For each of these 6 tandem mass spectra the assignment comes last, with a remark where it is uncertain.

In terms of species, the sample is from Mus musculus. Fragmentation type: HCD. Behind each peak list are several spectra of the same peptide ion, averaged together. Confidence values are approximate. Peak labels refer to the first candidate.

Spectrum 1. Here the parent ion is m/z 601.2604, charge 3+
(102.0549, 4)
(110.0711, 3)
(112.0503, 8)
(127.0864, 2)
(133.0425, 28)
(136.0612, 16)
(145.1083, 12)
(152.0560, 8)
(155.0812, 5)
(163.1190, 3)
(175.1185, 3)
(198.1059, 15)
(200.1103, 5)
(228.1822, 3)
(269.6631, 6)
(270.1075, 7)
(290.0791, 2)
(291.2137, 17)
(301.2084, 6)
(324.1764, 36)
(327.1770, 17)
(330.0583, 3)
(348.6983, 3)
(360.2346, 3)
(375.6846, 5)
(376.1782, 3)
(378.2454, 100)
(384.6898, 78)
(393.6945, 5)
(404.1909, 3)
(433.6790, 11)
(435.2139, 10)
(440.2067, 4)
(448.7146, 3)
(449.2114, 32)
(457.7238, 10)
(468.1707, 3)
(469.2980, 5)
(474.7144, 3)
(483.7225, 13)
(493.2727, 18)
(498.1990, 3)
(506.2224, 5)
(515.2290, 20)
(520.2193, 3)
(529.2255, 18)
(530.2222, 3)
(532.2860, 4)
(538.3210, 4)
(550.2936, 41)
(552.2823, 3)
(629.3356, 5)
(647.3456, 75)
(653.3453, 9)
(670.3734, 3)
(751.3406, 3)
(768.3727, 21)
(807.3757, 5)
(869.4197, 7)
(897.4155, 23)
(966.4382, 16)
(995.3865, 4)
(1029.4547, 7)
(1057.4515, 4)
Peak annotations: 291.2137 (y1) | 378.2454 (y2) | 493.2727 (y3) | 550.2936 (y4) | 647.3456 (y5) | 324.1764 (y5++) | 807.3757 (y6) | 404.1909 (y6++) | 301.2084 (b1) | 469.2980 (b3) | 433.6790 (b6++) | 995.3865 (b7) | 498.1990 (b7++) | 360.2346 (y2-H2O) | 532.2860 (y4-H2O) | 629.3356 (y5-H2O) | 538.3210 (b4-H3PO4) | 269.6631 (b4-H3PO4++) | 653.3453 (b5-H3PO4) | 327.1770 (b5-H3PO4++) | 768.3727 (b6-H3PO4) | 384.6898 (b6-H3PO4++) | 897.4155 (b7-H3PO4) | 449.2114 (b7-H3PO4++) | 1057.4515 (b8-H3PO4) | 529.2255 (b8-H3PO4++) | 127.0864 (internal PG-CO) | 155.0812 (internal PG) | 270.1075 (internal PGD) | 290.0791 (internal EC(+57.02)) | 102.0549 (immonium E) | 133.0425 (immonium C(cam)) | 145.1083 (intact tag)
Suggested sequence: (+144.10)-RPAS(+79.97)DDEC(+57.02)PGDSK(+144.10), high
Protein: E3 ubiquitin-protein ligase UHRF2 (Uhrf2, Q7TMI3) | Residues: 665-677

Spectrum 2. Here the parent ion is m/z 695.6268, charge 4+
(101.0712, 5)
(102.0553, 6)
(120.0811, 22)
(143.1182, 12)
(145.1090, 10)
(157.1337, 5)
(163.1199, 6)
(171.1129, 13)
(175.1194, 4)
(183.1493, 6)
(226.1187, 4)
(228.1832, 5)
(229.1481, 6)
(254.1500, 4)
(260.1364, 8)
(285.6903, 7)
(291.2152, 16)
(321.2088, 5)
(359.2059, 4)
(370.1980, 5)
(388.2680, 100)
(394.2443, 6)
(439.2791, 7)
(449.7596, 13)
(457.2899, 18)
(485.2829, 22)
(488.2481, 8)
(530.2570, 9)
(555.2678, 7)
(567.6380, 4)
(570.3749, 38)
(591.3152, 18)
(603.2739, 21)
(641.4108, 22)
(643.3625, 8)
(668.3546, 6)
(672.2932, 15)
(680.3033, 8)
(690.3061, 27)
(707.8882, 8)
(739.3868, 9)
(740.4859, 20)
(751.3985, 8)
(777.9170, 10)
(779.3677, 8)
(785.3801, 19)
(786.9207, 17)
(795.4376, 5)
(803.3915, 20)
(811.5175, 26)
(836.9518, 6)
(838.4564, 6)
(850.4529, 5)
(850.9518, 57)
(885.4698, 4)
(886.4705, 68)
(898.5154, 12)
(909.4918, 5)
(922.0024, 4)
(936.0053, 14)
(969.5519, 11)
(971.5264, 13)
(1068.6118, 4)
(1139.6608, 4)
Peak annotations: 291.2152 (y1) | 388.2680 (y2) | 555.2678 (y3) | 668.3546 (y4) | 739.3868 (y5) | 370.1980 (y5++) | 838.4564 (y6) | 909.4918 (y7) | 260.1364 (b1) | 359.2059 (b2) | 488.2481 (b3) | 603.2739 (b4) | 690.3061 (b5) | 803.3915 (b6) | 643.3625 (b9++) | 707.8882 (b10++) | 751.3985 (b11++) | 786.9207 (b12++) | 850.9518 (b13++) | 886.4705 (b14++) | 936.0053 (b15++) | 971.5264 (b16++) | 457.2899 (y3-H3PO4) | 229.1481 (y3-H3PO4++) | 570.3749 (y4-H3PO4) | 285.6903 (y4-H3PO4++) | 641.4108 (y5-H3PO4) | 321.2088 (y5-H3PO4++) | 740.4859 (y6-H3PO4) | 811.5175 (y7-H3PO4) | 672.2932 (b5-H2O) | 785.3801 (b6-H2O) | 777.9170 (b12-H2O++) | 143.1182 (internal AV-CO) | 171.1129 (internal AV) | 101.0712 (immonium Q) | 102.0553 (immonium E) | 145.1090 (intact tag)
Suggested sequence: (+144.10)-DVEDSLPIK(+144.10)ESAQAVAVALS(+79.97)PK(+144.10), high
Protein: Protein SON (Son, Q9QX47) | Residues: 1704-1725

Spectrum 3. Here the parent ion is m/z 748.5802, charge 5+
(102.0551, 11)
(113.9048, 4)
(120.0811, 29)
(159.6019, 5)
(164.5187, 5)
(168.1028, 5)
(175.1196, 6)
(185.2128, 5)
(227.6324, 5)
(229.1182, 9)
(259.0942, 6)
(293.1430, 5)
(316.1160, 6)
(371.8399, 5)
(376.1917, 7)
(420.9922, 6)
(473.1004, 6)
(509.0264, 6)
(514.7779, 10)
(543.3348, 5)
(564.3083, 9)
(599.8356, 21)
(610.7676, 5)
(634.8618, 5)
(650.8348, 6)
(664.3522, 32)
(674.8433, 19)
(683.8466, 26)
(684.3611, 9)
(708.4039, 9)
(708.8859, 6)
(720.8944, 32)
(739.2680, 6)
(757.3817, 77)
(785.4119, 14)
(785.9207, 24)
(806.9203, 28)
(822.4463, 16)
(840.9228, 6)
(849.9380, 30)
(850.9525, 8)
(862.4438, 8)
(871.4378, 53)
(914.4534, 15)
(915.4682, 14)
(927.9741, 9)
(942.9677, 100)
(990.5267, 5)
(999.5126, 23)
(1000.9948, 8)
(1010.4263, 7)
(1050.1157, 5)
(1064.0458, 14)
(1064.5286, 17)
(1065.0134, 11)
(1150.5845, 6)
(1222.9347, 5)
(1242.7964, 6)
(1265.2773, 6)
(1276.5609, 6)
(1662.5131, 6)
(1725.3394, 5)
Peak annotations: 175.1196 (y1) | 514.7779 (y9++) | 564.3083 (y10++) | 599.8356 (y11++) | 664.3522 (y12++) | 720.8944 (y13++) | 785.4119 (y14++) | 849.9380 (y15++) | 914.4534 (y16++) | 942.9677 (y17++) | 999.5126 (y18++) | 683.8466 (b10++) | 757.3817 (b11++) | 806.9203 (b12++) | 871.4378 (b13++) | 927.9741 (b14++) | 840.9228 (y15-H2O++) | 634.8618 (b10-H3PO4++) | 674.8433 (b10-H2O++) | 822.4463 (b13-H3PO4++) | 229.1182 (internal VE) | 259.0942 (internal EE) | 316.1160 (internal GEE) | 376.1917 (internal FVE) | 102.0551 (immonium E) | 120.0811 (immonium F) | 785.9207 (y14++ M+1)
Suggested sequence: (+144.10)-AEK(+144.10)TS(+79.97)PTPSVFVELGEEELEAVTARPEAVER, medium; or (+144.10)-AEK(+144.10)TSPT(+79.97)PSVFVELGEEELEAVTARPEAVER, very low; or (+144.10)-AEK(+144.10)T(+79.97)SPTPSVFVELGEEELEAVTARPEAVER, very low
Positional isomers that this scan does not fully resolve.
Protein: Bcl-2-like protein 13 (Bcl2l13, P59017) | Residues: 339-369

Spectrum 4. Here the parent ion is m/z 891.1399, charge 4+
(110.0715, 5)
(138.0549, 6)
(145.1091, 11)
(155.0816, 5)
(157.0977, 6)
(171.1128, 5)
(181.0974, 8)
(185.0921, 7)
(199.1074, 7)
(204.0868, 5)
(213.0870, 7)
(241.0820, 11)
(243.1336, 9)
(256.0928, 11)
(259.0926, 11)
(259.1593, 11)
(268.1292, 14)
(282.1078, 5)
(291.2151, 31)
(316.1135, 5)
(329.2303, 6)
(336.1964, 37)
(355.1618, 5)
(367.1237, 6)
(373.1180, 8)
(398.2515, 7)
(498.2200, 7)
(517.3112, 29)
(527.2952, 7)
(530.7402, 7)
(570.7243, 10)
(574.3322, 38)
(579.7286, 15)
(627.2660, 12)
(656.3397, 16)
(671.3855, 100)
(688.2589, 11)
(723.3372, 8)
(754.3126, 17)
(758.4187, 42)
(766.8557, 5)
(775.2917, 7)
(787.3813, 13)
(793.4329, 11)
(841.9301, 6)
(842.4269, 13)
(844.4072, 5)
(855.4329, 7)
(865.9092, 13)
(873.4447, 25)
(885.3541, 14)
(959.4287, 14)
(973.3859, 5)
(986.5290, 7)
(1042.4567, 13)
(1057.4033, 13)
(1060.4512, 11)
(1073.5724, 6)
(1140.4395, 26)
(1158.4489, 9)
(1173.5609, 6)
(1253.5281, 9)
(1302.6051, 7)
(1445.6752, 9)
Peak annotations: 291.2151 (y1) | 517.3112 (y3) | 259.1593 (y3++) | 574.3322 (y4) | 671.3855 (y5) | 336.1964 (y5++) | 758.4187 (y6) | 873.4447 (y7) | 986.5290 (y8) | 1445.6752 (y12) | 723.3372 (y12++) | 766.8557 (y13++) | 865.9092 (y15++) | 329.2303 (b2) | 754.3126 (b5) | 885.3541 (b6) | 1057.4033 (b8) | 1158.4489 (b9) | 855.4329 (y7-H2O) | 398.2515 (b3-H3PO4) | 527.2952 (b4-H3PO4) | 656.3397 (b5-H3PO4) | 787.3813 (b6-H3PO4) | 844.4072 (b7-H3PO4) | 959.4287 (b8-H3PO4) | 1140.4395 (b9-H2O) | 1173.5609 (b10-H3PO4) | 1253.5281 (b10-H2O) | 1302.6051 (b11-H3PO4) | 155.0816 (internal PG) | 157.0977 (internal SP-CO) | 171.1128 (internal PT-CO) | 181.0974 (internal PT-H2O) | 185.0921 (internal SP) | 199.1074 (internal PT) | 213.0870 (internal PD) | 241.0820 (internal EE-H2O) | 243.1336 (internal LE) | 259.0926 (internal EE) | 316.1135 (internal EEG) | 373.1180 (internal PDC(+57.02)) | 498.2200 (internal PTSPD) | 688.2589 (internal PDC(+57.02)SLD) | 145.1091 (intact tag)
Suggested sequence: (+144.10)-ALS(+79.97)EEMGDTLEEGSASPTSPDC(+57.02)SLDSPGPEK(+144.10), high
Protein: SAM and SH3 domain-containing protein 3 (Sash3, Q8K352) | Residues: 95-125

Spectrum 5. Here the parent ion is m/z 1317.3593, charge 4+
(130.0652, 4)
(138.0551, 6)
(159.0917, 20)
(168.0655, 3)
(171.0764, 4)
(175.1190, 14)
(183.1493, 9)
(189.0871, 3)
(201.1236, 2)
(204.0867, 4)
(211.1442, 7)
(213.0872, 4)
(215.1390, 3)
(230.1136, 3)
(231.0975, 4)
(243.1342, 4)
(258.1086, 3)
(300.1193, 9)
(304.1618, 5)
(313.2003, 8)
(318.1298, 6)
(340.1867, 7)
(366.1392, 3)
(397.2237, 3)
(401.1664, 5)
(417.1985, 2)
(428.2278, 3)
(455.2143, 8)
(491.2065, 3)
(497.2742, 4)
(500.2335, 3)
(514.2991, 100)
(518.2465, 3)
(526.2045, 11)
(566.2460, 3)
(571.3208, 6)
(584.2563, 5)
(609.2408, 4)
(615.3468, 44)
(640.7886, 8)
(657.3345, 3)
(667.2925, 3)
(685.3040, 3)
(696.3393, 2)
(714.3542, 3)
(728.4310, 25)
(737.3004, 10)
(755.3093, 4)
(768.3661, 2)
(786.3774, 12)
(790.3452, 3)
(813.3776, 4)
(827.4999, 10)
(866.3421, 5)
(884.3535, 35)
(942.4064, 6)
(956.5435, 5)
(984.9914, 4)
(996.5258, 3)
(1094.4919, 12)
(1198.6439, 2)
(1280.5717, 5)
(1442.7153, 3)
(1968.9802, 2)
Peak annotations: 175.1190 (y1) | 304.1618 (y2) | 514.2991 (y4) | 615.3468 (y5) | 728.4310 (y6) | 827.4999 (y7) | 956.5435 (y8) | 1198.6439 (y10) | 1442.7153 (y12) | 1968.9802 (y17) | 984.9914 (y17++) | 526.2045 (b3) | 755.3093 (b5) | 884.3535 (b6) | 1094.4919 (b8) | 1280.5717 (b9) | 497.2742 (y4-NH3) | 313.2003 (b2-H3PO4) | 428.2278 (b3-H3PO4) | 609.2408 (b4-H2O) | 657.3345 (b5-H3PO4) | 737.3004 (b5-H2O) | 786.3774 (b6-H3PO4) | 866.3421 (b6-H2O) | 171.0764 (internal ST-H2O) | 183.1493 (internal PL-CO) | 189.0871 (internal ST) | 201.1236 (internal VT) | 211.1442 (internal PL) | 213.0872 (internal TE-H2O) | 215.1390 (internal TI) | 230.1136 (internal TQ) | 231.0975 (internal TE) | 243.1342 (internal IE) | 258.1086 (internal QE) | 300.1193 (internal STE-H2O) | 318.1298 (internal STE) | 340.1867 (internal EPL) | 397.2237 (internal PLW) | 417.1985 (internal STEV) | 455.2143 (internal PLED) | 584.2563 (internal PLEDE) | 685.3040 (internal PLEDET) | 714.3542 (internal PLWSTE) | 159.0917 (immonium W)
Suggested sequence: (+144.10)-S(+79.97)VDTQEPLWSTEVTSETIEPLEDETQEPLGC(+57.02)VDENQEVLTPLER, fairly high
Protein: Nestin (Nes, Q6P5H2) | Residues: 1127-1170

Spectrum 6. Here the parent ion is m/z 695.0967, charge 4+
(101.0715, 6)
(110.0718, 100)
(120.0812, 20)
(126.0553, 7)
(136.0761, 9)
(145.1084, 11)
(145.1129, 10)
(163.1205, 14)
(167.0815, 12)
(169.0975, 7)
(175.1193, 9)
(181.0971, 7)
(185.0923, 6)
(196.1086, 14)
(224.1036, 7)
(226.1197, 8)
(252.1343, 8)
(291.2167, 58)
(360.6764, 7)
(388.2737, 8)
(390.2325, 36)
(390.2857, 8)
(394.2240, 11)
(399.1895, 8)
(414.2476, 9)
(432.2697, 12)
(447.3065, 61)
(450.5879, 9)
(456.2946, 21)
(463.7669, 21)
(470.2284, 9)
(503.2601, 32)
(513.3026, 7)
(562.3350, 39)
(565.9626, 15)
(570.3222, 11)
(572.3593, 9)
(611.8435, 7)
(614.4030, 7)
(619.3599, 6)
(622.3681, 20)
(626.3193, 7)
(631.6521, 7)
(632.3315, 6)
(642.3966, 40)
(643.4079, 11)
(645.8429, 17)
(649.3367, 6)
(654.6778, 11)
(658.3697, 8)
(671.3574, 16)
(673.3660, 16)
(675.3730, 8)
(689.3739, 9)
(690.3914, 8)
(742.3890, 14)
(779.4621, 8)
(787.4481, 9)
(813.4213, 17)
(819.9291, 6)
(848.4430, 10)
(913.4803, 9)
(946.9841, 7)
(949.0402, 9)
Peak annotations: 291.2167 (y1) | 390.2857 (y2) | 447.3065 (y3) | 562.3350 (y4) | 690.3914 (y5) | 787.4481 (y6) | 394.2240 (y6++) | 642.3966 (b5) | 779.4621 (b6) | 390.2325 (b6++) | 463.7669 (b7++) | 513.3026 (b8++) | 570.3222 (b9++) | 689.3739 (b11++) | 819.9291 (b13++) | 848.4430 (b14++) | 565.9626 (b14+++) | 673.3660 (y5-NH3) | 913.4803 (y8-H3PO4) | 414.2476 (b3-H2O) | 611.8435 (b10-H2O++) | 946.9841 (b17-H3PO4++) | 614.4030 (a5) | 167.0815 (internal SP-H2O) | 185.0923 (internal SP) | 226.1197 (internal PQ) | 101.0715 (immonium Q) | 110.0718 (immonium H) | 120.0812 (immonium F) | 145.1084 (intact tag) | 643.4079 (b5 M+1)
Suggested sequence: (+144.10)-LSSPLHFVNTHFNGAGS(+79.97)PQDGVK(+144.10), high
Protein: Reticulophagy regulator 2 (Retreg2, Q6NS82) | Residues: 394-416